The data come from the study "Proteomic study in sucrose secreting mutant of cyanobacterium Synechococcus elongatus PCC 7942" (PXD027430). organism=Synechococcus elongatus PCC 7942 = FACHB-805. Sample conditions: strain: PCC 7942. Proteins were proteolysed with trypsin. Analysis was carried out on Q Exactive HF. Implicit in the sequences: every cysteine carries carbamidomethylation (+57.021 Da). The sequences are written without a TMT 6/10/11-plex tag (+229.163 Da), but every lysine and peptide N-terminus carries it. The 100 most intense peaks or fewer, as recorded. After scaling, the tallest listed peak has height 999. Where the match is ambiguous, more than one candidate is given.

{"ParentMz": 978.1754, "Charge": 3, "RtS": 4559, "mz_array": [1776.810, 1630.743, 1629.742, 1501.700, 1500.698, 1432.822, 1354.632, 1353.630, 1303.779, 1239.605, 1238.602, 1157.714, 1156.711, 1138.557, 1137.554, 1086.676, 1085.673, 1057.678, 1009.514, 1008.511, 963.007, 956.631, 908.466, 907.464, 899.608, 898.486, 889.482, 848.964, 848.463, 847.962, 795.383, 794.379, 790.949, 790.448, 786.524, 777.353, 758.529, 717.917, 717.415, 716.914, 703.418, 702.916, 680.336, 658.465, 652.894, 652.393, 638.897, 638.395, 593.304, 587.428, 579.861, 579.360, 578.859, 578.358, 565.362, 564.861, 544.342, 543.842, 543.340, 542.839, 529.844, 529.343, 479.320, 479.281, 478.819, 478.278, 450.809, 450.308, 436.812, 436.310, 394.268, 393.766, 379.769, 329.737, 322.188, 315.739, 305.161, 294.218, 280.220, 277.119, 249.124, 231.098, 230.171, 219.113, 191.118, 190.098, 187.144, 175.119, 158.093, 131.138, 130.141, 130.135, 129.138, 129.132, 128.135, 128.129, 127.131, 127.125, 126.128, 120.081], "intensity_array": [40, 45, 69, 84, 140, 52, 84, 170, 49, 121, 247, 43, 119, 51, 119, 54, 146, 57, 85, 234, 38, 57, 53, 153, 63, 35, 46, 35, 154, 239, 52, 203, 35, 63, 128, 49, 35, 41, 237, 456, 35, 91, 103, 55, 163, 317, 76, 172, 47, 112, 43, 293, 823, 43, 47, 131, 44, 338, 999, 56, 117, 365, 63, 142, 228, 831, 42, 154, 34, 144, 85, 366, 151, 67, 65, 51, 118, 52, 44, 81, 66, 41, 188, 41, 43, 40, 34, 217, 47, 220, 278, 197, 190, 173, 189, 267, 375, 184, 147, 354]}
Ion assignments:
y1 175.12
y2 322.19
y4 478.28
y5 593.30
y6 680.34
y7 794.38
y8 907.46
y9 1008.51
y10 1137.55
y11 1238.60
y12 1353.63
y13 1500.70
y14 1629.74
y15 1776.81
b1 587.43
b1++ 294.22
b2 658.47
b2++ 329.74
b3 786.52
b3++ 393.77
b4 899.61
b4++ 450.31
b5 956.63
b5++ 478.82
b6 1085.67
b6++ 543.34
b7 1156.71
b7++ 578.86
b8 1303.78
b8++ 652.39
b9 1432.82
b9++ 716.91
b10++ 790.45
b11++ 847.96
b12++ 898.49
b13++ 963.01
y1-NH3 158.09
y2-NH3 305.16
y7-NH3 777.35
b12-H2O++ 889.48
a3 758.53
a6 1057.68
internal AF-CO 191.12
internal AF 219.11
internal TE 231.10
internal FE-CO 249.12
internal FE 277.12
imm. F 120.08
whole tag 230.17
reporter ion 126.13
reporter ion 127.13
reporter ion 127.13
reporter ion 128.13
reporter ion 128.14
reporter ion 129.13
reporter ion 129.14
reporter ion 130.14
reporter ion 130.14
reporter ion 131.14
b3++ 13C 394.27
b4++ 13C 450.81
y4 13C 479.28
b5++ 13C 479.32
b6++ 13C 543.84
b6++ 13C2 544.34
b7++ 13C 579.36
b7++ 13C2 579.86
b8++ 13C 652.89
b9++ 13C 717.42
b9++ 13C2 717.92
b10++ 13C 790.95
y7 13C 795.38
b11++ 13C 848.46
b11++ 13C2 848.96
y8 13C 908.47
y9 13C 1009.51
b6 13C 1086.68
y10 13C 1138.56
b7 13C 1157.71
y11 13C 1239.61
y12 13C 1354.63
y13 13C 1501.70
y14 13C 1630.74
Putative peptide: KAQLGEAFEFDTETLNSDGVFR
ID confidence: 99%
Modifications: only the fixed ones | Matched intensity: 89% | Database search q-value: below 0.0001 | Protein: Photosystem II CP47 reaction center protein (psbB, P31094) | Observed mass: 2931.504 Da | Order not shown by the fragments: G19-V20